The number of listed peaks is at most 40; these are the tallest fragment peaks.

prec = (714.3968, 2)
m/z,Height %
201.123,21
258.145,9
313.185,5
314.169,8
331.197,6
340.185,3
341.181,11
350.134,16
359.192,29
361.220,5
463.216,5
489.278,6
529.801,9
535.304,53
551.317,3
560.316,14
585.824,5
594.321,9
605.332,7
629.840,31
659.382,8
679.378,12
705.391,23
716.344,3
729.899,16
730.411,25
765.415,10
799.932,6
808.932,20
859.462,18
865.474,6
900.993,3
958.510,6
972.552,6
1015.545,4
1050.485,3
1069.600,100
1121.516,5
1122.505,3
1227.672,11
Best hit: SLGTPIEAVAQSVR (prob. 0.99)
Modifications: none; Precursor mass error: +0.7 ppm; Matched intensity: 64%; Bond coverage: 9 of 13; Protein: Allophycocyanin alpha chain (apcA, Q01951); Location: 118-131; Protein's organism: Synechocystis sp.; Precursor neutral mass: 1426.779 Da; Order taken from the database: S1-L2, E7-A8, S12-R14
Ions assigned: y10 at 1069.600, y10 2+ at 535.304, b4 at 359.192, precursor-H2O 2+ at 705.391, b2 at 201.123, y8 at 859.462, y5 at 560.316, b4-H2O at 341.181, y12 at 1227.672, b3 at 258.145, y6 at 659.382, internal IEA at 314.169, y12-H2O 2+ at 605.332, y9 at 972.552, a4 at 331.197, y4 at 489.278, y11 2+ at 585.824, y3 at 361.220, internal PIE at 340.185, b6-H2O at 551.317

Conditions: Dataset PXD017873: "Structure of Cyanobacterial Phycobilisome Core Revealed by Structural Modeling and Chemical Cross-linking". The origin of the sample is Synechocystis sp. PCC 6803 substr. GT-S. Sample conditions: treatment: BS3 chemical cross-linking. enzyme=trypsin. The mass spectrometer used for acquisition was Q Exactive HF.